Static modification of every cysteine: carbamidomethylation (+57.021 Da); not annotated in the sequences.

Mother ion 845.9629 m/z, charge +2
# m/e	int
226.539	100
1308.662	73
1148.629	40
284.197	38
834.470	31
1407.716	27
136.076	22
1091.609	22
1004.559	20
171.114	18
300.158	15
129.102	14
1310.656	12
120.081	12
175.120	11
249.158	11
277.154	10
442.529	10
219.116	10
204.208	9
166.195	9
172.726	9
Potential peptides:
1. VAIVCGSGLSTLASSLR: 99%
PTMs: only the fixed ones
Calculated mass: 1689.9084 Da
Explained intensity: 50%
Bonds covered: 7 of 16
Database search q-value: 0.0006
Marked peaks: 171.11 [b2], 175.12 [y1], 284.20 [b3], 834.47 [y8], 1091.61 [y11], 1148.63 [y12], 1308.66 [y13], 1407.72 [y14]

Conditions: This one is from Fomitopsis pinicola. The enzyme used for digestion was trypsin. The peptides were measured on Orbitrap Exploris 480.